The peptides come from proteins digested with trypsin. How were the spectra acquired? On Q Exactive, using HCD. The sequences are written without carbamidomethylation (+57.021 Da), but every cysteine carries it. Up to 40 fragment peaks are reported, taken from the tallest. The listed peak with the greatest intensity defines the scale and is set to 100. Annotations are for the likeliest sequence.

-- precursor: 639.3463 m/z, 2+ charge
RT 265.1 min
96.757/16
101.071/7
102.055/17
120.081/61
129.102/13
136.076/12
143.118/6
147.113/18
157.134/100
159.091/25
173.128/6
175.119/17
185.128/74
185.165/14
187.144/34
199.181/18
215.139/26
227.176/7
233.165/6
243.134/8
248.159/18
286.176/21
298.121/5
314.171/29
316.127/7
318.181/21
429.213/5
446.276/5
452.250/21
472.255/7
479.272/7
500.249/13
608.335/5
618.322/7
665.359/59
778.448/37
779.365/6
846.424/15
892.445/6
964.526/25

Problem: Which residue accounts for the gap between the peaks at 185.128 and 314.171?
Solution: A difference of 129.043 is observed; it matches glutamate (E), residue mass 129.043.

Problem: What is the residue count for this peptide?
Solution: Residue count: 12.

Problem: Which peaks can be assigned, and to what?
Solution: 102.06 is Imm-E, 120.08 is Imm-F, 129.10 is y(1)-H2O+, 147.11 is y(1)+, 157.13 is a(2)+, 159.09 is Imm-W, 185.13 is b(2)+, 215.14 is int. LE-CO, 243.13 is int. LE, 248.16 is y(2)+, 286.18 is a(3)+, 314.17 is b(3)+, 316.13 is int. EW, 429.21 is int. LEW, 452.25 is y(4)+, 472.26 is a(4)+, 500.25 is b(4)+, 608.34 is y(6)+, 665.36 is y(7)+, 778.45 is y(8)+, 964.53 is y(9)+

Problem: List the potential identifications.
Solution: ALEWLGGVGFTK [0.99]

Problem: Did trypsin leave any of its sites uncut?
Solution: No, none.